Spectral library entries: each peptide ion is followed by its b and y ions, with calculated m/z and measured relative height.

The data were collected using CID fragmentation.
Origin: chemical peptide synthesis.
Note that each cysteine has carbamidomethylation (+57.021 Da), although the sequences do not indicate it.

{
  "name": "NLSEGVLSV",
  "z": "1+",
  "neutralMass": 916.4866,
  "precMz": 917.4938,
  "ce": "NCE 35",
  "moz": [315.1663, 318.2024, 417.2708, 444.2089, 474.2922, 501.2303, 600.2988, 603.3348, 690.3668, 713.3828, 800.4149, 803.4509],
  "intensity": [88, 106, 126, 145, 567, 373, 6577, 1594, 2903, 10000, 9175, 524],
  "ann": ["b(3)", "y(3)", "y(4)", "b(4)", "y(5)", "b(5)", "b(6)", "y(6)", "y(7)", "b(7)", "b(8)", "y(8)"]
}

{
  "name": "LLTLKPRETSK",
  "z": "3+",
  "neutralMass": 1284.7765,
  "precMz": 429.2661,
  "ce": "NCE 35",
  "moz": [147.1128, 227.1754, 234.1448, 285.2047, 328.2231, 333.7311, 335.1925, 359.1981, 411.7816, 423.2456, 441.3072, 464.2351, 476.3029, 479.7876, 526.8268, 530.3115, 569.4021, 570.3428, 586.8535, 620.3362, 666.4549, 717.3890, 845.4839],
  "intensity": [58, 1019, 42, 41, 181, 77, 98, 283, 156, 6958, 8, 23, 68, 1052, 52, 10000, 259, 503, 2347, 3, 6, 339, 69],
  "ann": ["y(1)", "b(2)", "y(2)", "b(5)^2", "b(3)", "b(6)^2", "y(3)", "y(6)^2", "b(7)^2", "y(7)^2", "b(4)", "y(4)", "b(8)^2", "y(8)^2", "b(9)^2", "y(9)^2", "b(5)", "b(10)^2", "y(10)^2", "y(5)", "b(6)", "y(6)", "y(7)"]
}

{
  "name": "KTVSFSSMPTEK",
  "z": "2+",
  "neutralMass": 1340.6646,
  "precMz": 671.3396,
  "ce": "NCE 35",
  "moz": [230.1499, 276.1554, 329.2183, 369.1951, 377.2031, 390.1838, 416.2504, 434.7153, 474.2558, 483.2417, 507.2340, 533.7655, 556.7682, 563.3188, 598.2868, 605.2963, 607.2921, 650.3508, 692.3284, 737.3828, 779.3604, 868.4233, 926.4288, 965.4761, 1013.4608, 1066.5238, 1112.5293, 1195.5664, 1213.5769],
  "intensity": [524, 605, 570, 607, 447, 96, 767, 243, 4504, 562, 798, 1162, 2379, 3149, 1101, 1715, 10000, 3521, 2964, 704, 7759, 4087, 4175, 523, 5684, 1340, 5342, 3779, 7051],
  "ann": ["b(2)", "y(2)", "b(3)", "b(7)^2", "y(3)", "y(7)^2", "b(4)", "b(8)^2", "y(4)", "b(9)^2", "y(9)^2", "b(10)^2", "y(10)^2", "b(5)", "b(11)^2", "y(5)", "y(11)^2", "b(6)", "y(6)", "b(7)", "y(7)", "b(8)", "y(8)", "b(9)", "y(9)", "b(10)", "y(10)", "b(11)", "y(11)"]
}

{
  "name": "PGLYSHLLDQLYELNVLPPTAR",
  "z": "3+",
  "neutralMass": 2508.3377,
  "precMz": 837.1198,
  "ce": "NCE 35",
  "moz": [246.1561, 268.1656, 271.1583, 328.1635, 347.2037, 377.2345, 431.2289, 434.2560, 441.2476, 444.2565, 490.7980, 498.7611, 518.2609, 541.3093, 555.3193, 562.7904, 619.3324, 654.3933, 655.3198, 693.3930, 700.8641, 753.4617, 757.4223, 765.3854, 768.4039, 814.9358, 821.9274, 867.5047, 871.4778, 878.9489, 881.4880, 928.0198, 928.4831, 980.5887, 985.0251, 996.5149, 996.5493, 1033.5515, 1040.0653, 1109.6313, 1121.5969, 1124.5735, 1132.6017, 1237.6576, 1272.6947, 1385.7787, 1400.7208, 1513.8373, 1529.7634, 1642.8475, 1969.0430],
  "intensity": [18, 23, 52, 7, 17, 2, 47, 23, 22, 128, 35, 38, 27, 7451, 17, 120, 181, 2947, 833, 15, 253, 605, 73, 848, 134, 187, 1094, 657, 185, 1748, 230, 65, 6460, 243, 10000, 241, 241, 155, 31, 132, 8, 107, 218, 136, 55, 9, 89, 11, 54, 33, 19],
  "ann": ["y(2)", "b(3)", "y(5)^2", "b(6)^2", "y(3)", "y(7)^2", "b(4)", "y(8)^2", "b(8)^2", "y(4)", "y(9)^2", "b(9)^2", "b(5)", "y(5)", "y(10)^2", "b(10)^2", "b(11)^2", "y(6)", "b(6)", "y(12)^2", "b(12)^2", "y(7)", "y(13)^2", "b(13)^2", "b(7)", "y(14)^2", "b(14)^2", "y(8)", "y(15)^2", "b(15)^2", "b(8)", "y(16)^2", "b(16)^2", "y(9)", "b(17)^2", "b(9)", "y(17)^2", "b(18)^2", "y(18)^2", "y(10)", "y(19)^2", "b(10)", "b(20)^2", "b(11)", "y(11)", "y(12)", "b(12)", "y(13)", "b(13)", "b(14)", "b(17)"]
}

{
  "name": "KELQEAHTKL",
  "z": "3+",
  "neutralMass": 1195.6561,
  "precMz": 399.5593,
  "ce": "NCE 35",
  "moz": [132.1019, 181.1259, 186.1181, 249.6554, 250.1474, 258.1448, 260.1969, 285.1739, 314.6687, 349.6952, 350.1872, 361.2445, 371.2289, 413.7245, 418.7167, 469.2405, 470.2665, 498.3035, 499.2875, 534.7878, 569.3406, 628.3301, 698.3832, 699.3672, 826.4418, 836.4261, 937.4738, 939.5258],
  "intensity": [1000, 31, 49, 2749, 2749, 339, 522, 10000, 703, 327, 732, 2106, 975, 535, 944, 978, 4031, 3684, 1632, 9580, 1000, 2791, 852, 859, 425, 75, 108, 13],
  "ann": ["y(1)", "y(3)^2", "b(3)^2", "y(4)^2", "b(4)^2", "b(2)", "y(2)", "y(5)^2", "b(5)^2", "y(6)^2", "b(6)^2", "y(3)", "b(3)", "y(7)^2", "b(7)^2", "b(8)^2", "y(8)^2", "y(4)", "b(4)", "y(9)^2", "y(5)", "b(5)", "y(6)", "b(6)", "y(7)", "b(7)", "b(8)", "y(8)"]
}

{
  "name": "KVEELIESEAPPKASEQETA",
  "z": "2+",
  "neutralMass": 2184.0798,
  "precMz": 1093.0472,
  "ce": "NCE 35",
  "moz": [320.1452, 357.2133, 448.2038, 486.2558, 529.2617, 577.2464, 599.3399, 613.3192, 629.3015, 664.2784, 712.4240, 735.3156, 737.3388, 761.4116, 841.4666, 850.4229, 863.4105, 869.4489, 928.4986, 933.4782, 960.4633, 979.4655, 997.9995, 1048.5233, 1057.5160, 1057.5411, 1128.5531, 1128.5782, 1225.6311, 1257.5957, 1322.6838, 1344.6278, 1450.7788, 1473.6704, 1521.8159, 1586.7544, 1608.8479, 1699.8385, 1737.8905, 1828.8811, 1865.9491, 1957.9237, 1994.9917],
  "intensity": [5, 59, 71, 75, 24, 31, 238, 24, 25, 69, 660, 68, 56, 52, 941, 318, 262, 109, 390, 594, 545, 108, 1731, 2198, 10000, 10000, 7593, 7593, 361, 260, 42, 1346, 260, 909, 372, 353, 188, 209, 357, 120, 35, 66, 8],
  "ann": ["y(3)", "b(3)", "y(4)", "b(4)", "y(10)^2", "y(5)", "b(5)", "b(11)^2", "y(12)^2", "y(6)", "b(6)", "y(7)", "y(14)^2", "b(14)^2", "b(7)", "y(16)^2", "y(8)", "b(16)^2", "b(8)", "b(17)^2", "y(9)", "y(18)^2", "b(18)^2", "b(19)^2", "y(10)", "b(9)", "y(11)", "b(10)", "b(11)", "y(12)", "b(12)", "y(13)", "b(13)", "y(14)", "b(14)", "y(15)", "b(15)", "y(16)", "b(16)", "y(17)", "b(17)", "y(18)", "b(18)"]
}

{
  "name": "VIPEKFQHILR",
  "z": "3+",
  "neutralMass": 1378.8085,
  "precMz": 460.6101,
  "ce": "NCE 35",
  "moz": [175.1190, 201.1472, 213.1598, 269.6766, 288.2030, 310.2125, 357.7129, 401.2871, 407.2401, 421.7422, 439.2551, 471.2876, 490.2716, 535.8089, 538.3460, 546.8137, 567.3501, 584.3353, 603.3557, 640.8773, 666.4045, 714.4185, 813.4730, 842.4771, 941.5679],
  "intensity": [11, 1, 512, 5, 14, 2, 1, 11, 27, 2, 7, 41, 7, 35, 11, 5, 12, 10000, 2, 20, 3, 1, 8, 1, 2],
  "ann": ["y(1)", "y(3)^2", "b(2)", "y(4)^2", "y(2)", "b(3)", "b(6)^2", "y(3)", "y(6)^2", "b(7)^2", "b(4)", "y(7)^2", "b(8)^2", "y(8)^2", "y(4)", "b(9)^2", "b(5)", "y(9)^2", "b(10)^2", "y(10)^2", "y(5)", "b(6)", "y(6)", "b(7)", "y(7)"]
}

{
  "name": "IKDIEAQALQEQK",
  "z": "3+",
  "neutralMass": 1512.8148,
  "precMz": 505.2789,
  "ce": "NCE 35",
  "moz": [147.1128, 242.1863, 266.6399, 275.1714, 323.1819, 335.6921, 357.2133, 358.7005, 399.7214, 404.2140, 422.7298, 435.2400, 458.2484, 470.2973, 491.7820, 522.7697, 532.2725, 555.8113, 579.3117, 599.3399, 620.3326, 636.8251, 645.3566, 670.3770, 684.3619, 700.8726, 716.3937, 798.4356, 844.4523, 869.4727, 915.4894, 982.5568, 1044.5320, 1110.6154, 1239.6580, 1272.6431],
  "intensity": [381, 712, 521, 618, 2698, 803, 566, 3643, 8774, 3025, 2637, 9009, 2927, 1035, 7939, 721, 10000, 4287, 1023, 2742, 2021, 2217, 7803, 3533, 7017, 1647, 9414, 2578, 379, 3301, 85, 529, 23, 47, 43, 16],
  "ann": ["y(1)", "b(2)", "y(4)^2", "y(2)", "y(5)^2", "b(6)^2", "b(3)", "y(6)^2", "b(7)^2", "y(3)", "y(7)^2", "b(8)^2", "y(8)^2", "b(4)", "b(9)^2", "y(9)^2", "y(4)", "b(10)^2", "y(10)^2", "b(5)", "b(11)^2", "y(11)^2", "y(5)", "b(6)", "b(12)^2", "y(12)^2", "y(6)", "b(7)", "y(7)", "b(8)", "y(8)", "b(9)", "y(9)", "b(10)", "b(11)", "y(11)"]
}

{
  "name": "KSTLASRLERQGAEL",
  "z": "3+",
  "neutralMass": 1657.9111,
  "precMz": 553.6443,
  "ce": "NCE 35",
  "moz": [159.0946, 215.6366, 216.1343, 251.1552, 261.1445, 294.6712, 317.1819, 332.1816, 337.1850, 372.7218, 389.2031, 401.7063, 429.2638, 430.2660, 458.2484, 493.7851, 501.3031, 517.2617, 536.2989, 571.8356, 579.8149, 588.3351, 615.3335, 635.8649, 664.3757, 671.8755, 673.3628, 699.8942, 722.3994, 744.4363, 764.4155, 765.9153, 802.4053, 857.5203, 915.4894, 986.5629, 1071.5906, 1142.6641, 1229.6597, 1270.7227],
  "intensity": [1, 29, 85, 4, 21, 11, 47, 18, 12, 48, 27, 23, 15, 159, 22, 78, 70, 103, 1173, 56, 195, 41, 1631, 79, 24, 1511, 353, 90, 5640, 126, 624, 10000, 76, 8, 80, 2, 1, 5, 1, 1],
  "ann": ["b(3)^2", "b(4)^2", "b(2)", "b(5)^2", "y(2)", "b(6)^2", "b(3)", "y(3)", "y(6)^2", "b(7)^2", "y(4)", "y(7)^2", "b(8)^2", "b(4)", "y(8)^2", "b(9)^2", "b(5)", "y(5)", "y(9)^2", "b(10)^2", "y(10)^2", "b(6)", "y(11)^2", "b(11)^2", "b(12)^2", "y(12)^2", "y(6)", "b(13)^2", "y(13)^2", "b(7)", "b(14)^2", "y(14)^2", "y(7)", "b(8)", "y(8)", "b(9)", "y(9)", "b(10)", "y(11)", "b(11)"]
}

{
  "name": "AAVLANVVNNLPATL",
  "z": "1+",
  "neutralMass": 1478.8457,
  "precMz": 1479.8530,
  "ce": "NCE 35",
  "moz": [426.2711, 514.3235, 540.3140, 628.3665, 639.3824, 738.4509, 742.4094, 841.4778, 852.4938, 940.5462, 966.5367, 1054.5891, 1079.6207, 1125.6262, 1176.6736, 1238.7103, 1247.7107, 1337.7787, 1348.7583, 1408.8158],
  "intensity": [8, 21, 93, 11, 234, 248, 174, 208, 227, 39, 922, 106, 10000, 81, 75, 115, 367, 44, 1293, 4],
  "ann": ["b(5)", "y(5)", "b(6)", "y(6)", "b(7)", "b(8)", "y(7)", "y(8)", "b(9)", "y(9)", "b(10)", "y(10)", "b(11)", "y(11)", "b(12)", "y(12)", "b(13)", "y(13)", "b(14)", "y(14)"]
}